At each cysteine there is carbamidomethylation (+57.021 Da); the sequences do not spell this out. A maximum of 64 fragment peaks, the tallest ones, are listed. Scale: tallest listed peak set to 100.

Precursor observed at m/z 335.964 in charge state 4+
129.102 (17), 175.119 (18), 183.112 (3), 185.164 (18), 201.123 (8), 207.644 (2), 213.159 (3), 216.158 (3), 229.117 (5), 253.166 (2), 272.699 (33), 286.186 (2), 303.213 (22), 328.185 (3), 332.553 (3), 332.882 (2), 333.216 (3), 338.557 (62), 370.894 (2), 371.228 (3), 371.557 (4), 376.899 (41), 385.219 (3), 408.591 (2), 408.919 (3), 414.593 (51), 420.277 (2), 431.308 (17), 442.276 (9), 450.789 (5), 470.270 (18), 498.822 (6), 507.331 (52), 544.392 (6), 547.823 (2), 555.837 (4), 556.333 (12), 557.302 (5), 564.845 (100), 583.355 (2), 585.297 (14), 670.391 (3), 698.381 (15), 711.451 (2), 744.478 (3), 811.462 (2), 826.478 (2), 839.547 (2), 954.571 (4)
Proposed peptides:
- VIDLRAELKKR (0.99)
Mods: none
Formula: C59H109N19O16
Monoisotopic mass: 1339.8300 Da
Intensity explained: 83%
Cleavages seen: 8 of 10
Protein match: Scaffold attachment factor B2 (SAFB2, Q14151)
Position in protein: 35-45
Species: Homo sapiens
Order taken from the database: R5-E7
Peak identities:
175.119  y1
185.164  a2
201.123  int. ID-CO
207.644  y3-NH3++
213.159  b2
216.158  y3++
229.117  int. ID
272.699  y4++
286.186  y2-NH3
303.213  y2
328.185  b3
338.557  y8+++
371.228  int. ELK
376.899  y9+++
385.219  int. DLR
414.593  y10+++
431.308  y3
442.276  y7-NH3++
450.789  y7++
470.270  int. LRAE
498.822  y8-NH3++
507.331  y8++
544.392  y4
555.837  y9-H2O++
556.333  y9-NH3++
564.845  y9++

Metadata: The sample derives from Homo sapiens. Digestion was done with trypsin. Peptides were fragmented with HCD.